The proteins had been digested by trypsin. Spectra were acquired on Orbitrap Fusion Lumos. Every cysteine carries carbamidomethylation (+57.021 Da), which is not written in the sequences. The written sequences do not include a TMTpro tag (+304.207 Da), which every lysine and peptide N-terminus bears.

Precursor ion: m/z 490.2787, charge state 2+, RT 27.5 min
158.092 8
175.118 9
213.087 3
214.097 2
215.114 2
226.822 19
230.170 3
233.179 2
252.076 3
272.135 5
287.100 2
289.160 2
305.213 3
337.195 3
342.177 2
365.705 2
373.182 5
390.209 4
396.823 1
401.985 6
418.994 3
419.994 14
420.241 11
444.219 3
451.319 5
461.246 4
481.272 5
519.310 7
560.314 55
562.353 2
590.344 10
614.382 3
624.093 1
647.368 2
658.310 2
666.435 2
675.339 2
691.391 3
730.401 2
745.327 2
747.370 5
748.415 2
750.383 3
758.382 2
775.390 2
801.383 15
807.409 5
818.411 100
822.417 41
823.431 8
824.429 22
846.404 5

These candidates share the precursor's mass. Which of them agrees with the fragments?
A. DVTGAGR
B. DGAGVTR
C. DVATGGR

C, which is DVATGGR. Looking at matched b and y ions, we get 6 for A, 3 for B and 10 for C.

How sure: 0.99
Peak annotations: y1 (175.118) | y3 (289.160) | y4 (390.209) | y5 (461.246) | y6 (560.314) | b1 (420.241) | b2 (519.310) | b3 (590.344) | b4 (691.391) | b5 (748.415) | y1-NH3 (158.092) | y2-NH3 (215.114) | y3-NH3 (272.135) | y4-NH3 (373.182) | y5-NH3 (444.219) | b5-H2O (730.401) | a3 (562.353) | prec-H2O²⁺ (481.272) | tag ion (305.213)